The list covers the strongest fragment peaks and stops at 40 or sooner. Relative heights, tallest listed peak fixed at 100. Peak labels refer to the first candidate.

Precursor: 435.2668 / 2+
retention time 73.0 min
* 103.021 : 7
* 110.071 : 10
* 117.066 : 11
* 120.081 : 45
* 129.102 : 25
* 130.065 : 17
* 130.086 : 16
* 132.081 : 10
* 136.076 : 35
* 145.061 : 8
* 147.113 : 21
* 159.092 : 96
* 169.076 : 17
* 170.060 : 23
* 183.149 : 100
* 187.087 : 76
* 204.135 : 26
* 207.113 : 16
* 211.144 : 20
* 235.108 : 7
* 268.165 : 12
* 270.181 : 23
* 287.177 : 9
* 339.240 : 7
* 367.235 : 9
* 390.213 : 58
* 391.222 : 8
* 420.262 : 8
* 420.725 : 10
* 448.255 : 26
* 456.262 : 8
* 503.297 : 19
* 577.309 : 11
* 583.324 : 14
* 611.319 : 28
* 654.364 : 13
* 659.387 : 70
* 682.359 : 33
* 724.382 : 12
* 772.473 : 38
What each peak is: 129.102 y1-H2O, 130.086 y1-NH3, 147.113 y1, 159.092 imm W, 183.149 a2, 204.135 y2, 211.144 b2, 268.165 b3, 270.181 internal LGV, 339.240 a4, 367.235 b4, 390.213 y3, 456.262 internal GVIW, 503.297 y4, 659.387 y6, 772.473 y7
Suggested sequence: PLGVIWGK
How sure: confident
Modifications: none | Formula: C43H68N10O9 | Theoretical neutral mass: 868.5171 Da | Intensity explained: 55% | Backbone bonds with an ion: 7 of 7 | From protein: Ubiquitin-like domain-containing CTD phosphatase 1 (Ublcp1, Q8BGR9) | Location: 231-238 | Residues the ladder does not order: none

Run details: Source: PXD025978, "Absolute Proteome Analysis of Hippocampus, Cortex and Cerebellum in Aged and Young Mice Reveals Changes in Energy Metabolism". The sample material stems from Mus musculus. The sample: strain: C57BL/10J; extract: SDS lysate, MED FASP LysC and trypsin digest. Proteins were digested with trypsin. The spectra come from Q Exactive HF, and fragmentation was by HCD.